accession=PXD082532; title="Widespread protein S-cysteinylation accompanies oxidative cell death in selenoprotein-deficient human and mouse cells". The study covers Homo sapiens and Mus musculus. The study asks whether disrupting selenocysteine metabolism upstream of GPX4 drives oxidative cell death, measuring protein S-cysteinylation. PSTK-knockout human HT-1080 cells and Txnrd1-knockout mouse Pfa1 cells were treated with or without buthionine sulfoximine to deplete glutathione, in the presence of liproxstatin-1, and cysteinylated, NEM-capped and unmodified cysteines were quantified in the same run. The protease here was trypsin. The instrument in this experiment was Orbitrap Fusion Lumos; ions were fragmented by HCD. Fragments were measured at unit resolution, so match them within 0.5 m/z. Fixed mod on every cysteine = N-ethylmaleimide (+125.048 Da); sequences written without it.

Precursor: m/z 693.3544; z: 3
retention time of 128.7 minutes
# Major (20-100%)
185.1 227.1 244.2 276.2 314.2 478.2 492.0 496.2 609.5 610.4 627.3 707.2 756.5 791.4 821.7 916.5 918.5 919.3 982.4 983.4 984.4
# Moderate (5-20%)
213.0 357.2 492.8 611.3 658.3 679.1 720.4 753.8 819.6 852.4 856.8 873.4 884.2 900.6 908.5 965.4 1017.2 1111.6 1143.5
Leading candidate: (ac)-AVITSLLDQIPEM(ox)FADTR, 0.35
Observed mass: 2077.041 Da
Identified fragments: 185.1: a2, 213.0: b2, 276.2: y2, 492.8: b9²⁺, 496.2: b5-H2O, 609.5: y5, 627.3: b6, 756.5: y6, 965.4: y8-NH3 or b9-H2O, 982.4: y8, 983.4: y8 M+1